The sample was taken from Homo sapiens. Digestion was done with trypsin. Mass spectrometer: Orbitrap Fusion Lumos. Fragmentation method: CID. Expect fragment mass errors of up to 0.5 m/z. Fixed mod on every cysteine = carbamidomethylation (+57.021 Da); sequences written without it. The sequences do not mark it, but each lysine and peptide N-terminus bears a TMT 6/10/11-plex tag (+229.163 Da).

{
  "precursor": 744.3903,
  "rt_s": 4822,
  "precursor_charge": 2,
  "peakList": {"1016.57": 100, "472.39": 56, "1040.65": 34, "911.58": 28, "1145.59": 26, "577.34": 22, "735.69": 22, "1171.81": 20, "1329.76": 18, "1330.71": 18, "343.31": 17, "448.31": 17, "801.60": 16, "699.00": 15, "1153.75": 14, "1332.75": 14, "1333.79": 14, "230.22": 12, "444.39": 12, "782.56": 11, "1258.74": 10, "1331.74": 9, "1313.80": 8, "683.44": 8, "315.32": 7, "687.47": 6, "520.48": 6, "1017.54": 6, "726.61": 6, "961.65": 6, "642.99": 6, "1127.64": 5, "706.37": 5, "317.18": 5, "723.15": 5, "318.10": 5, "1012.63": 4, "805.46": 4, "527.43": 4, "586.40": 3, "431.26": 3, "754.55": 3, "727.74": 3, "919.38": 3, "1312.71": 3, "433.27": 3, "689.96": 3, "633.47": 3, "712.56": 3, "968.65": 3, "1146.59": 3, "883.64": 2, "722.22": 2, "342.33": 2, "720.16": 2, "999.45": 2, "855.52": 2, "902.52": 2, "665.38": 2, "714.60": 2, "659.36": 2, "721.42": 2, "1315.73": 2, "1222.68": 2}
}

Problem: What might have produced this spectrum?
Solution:
1. LEPNVEELCR (99%)

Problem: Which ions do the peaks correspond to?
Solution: y(8) (1016.57); b(2) (472.39); b(7) (1040.65); b(6) (911.58); y(9) (1145.59); y(4) (577.34); parent-H2O++ (735.69); b(1) (343.31); y(3) (448.31); b(8) (1153.75); a(2) (444.39); b(5) (782.56); b(9) (1313.80); b(4) (683.44); a(1) (315.32); y(8) isotope (1017.54); y(9)-H2O (1127.64); y(5) (706.37); y(2)-H2O (317.18); a(7) (1012.63); y(6) (805.46); y(3)-NH3 (431.26); a(5) (754.55); y(7) (919.38); y(9) isotope (1146.59); a(6) (883.64); y(8)-NH3 (999.45); y(7)-NH3 (902.52); b(4)-H2O (665.38)

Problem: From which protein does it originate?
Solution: Chromosome transmission fidelity protein 18 homolog (CHTF18, Q8WVB6), residues 817 to 826.

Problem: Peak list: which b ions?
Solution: b1, b2, b4, b5, b6, b7, b8 and b9.